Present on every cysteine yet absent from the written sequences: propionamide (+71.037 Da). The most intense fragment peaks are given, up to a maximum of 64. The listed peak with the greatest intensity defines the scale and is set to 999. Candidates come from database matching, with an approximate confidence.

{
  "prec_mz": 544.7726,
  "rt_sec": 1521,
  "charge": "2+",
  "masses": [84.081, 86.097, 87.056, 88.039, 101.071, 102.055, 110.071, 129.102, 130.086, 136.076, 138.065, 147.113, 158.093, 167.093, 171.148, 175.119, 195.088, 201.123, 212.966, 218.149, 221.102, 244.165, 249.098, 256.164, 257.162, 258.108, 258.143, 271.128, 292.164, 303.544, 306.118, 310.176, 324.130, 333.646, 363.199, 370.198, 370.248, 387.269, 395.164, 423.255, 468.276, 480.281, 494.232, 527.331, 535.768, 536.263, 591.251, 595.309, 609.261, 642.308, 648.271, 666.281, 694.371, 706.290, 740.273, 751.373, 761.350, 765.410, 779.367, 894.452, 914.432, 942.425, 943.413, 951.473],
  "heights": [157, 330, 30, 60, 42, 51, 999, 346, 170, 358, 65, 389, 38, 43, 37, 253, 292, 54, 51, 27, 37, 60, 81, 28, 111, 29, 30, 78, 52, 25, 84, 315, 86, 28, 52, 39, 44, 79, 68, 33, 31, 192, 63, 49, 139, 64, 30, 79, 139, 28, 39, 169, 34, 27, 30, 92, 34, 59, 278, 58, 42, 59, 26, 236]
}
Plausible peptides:
  HGEAVDGLYK: high, 99%
Modified residues: none; Chemical formula: C48H73N13O16; Mass error: +0.8 ppm; Explained intensity: 80%; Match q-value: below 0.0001; Protein match: Dihydroorotate dehydrogenase (quinone), mitochondrial (DHODH, Q5E9W3); Protein positions: 100-109
What each peak is: imm(K-NH3) = 84.081, imm(L/I) = 86.097, imm(D) = 88.039, imm(E) = 102.055, imm(H) = 110.071, y1-H2O = 129.102, y1-NH3 = 130.086, imm(Y) = 136.076, y1 = 147.113, a2 = 167.093, b2 = 195.088, int(GEA) = 258.108, y2-H2O = 292.164, b3-H2O = 306.118, y2 = 310.176, b3 = 324.130, b7^2+ = 333.646, b4 = 395.164, y3 = 423.255, y4 = 480.281, b5 = 494.232, p-H2O^2+ = 535.768, p-NH3^2+ = 536.263, b6-H2O = 591.251, y5 = 595.309, b6 = 609.261, b7-H2O = 648.271, b7 = 666.281, y6 = 694.371, a8 = 751.373, b8-H2O = 761.350, y7 = 765.410, b8 = 779.367, y8 = 894.452, a9 = 914.432, b9 = 942.425, y9 = 951.473

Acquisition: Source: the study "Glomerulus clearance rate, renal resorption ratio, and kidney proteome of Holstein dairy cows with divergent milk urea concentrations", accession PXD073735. Material from Bos taurus was analysed. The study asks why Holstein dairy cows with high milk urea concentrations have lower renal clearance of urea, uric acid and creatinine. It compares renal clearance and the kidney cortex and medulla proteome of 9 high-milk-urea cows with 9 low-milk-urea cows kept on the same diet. Sample details: strain: German Holstein; material: kidney cortex and medulla; medium: total mixed ration, 15% crude protein. The digesting enzyme was trypsin. For these measurements the instrument was Q Exactive HF.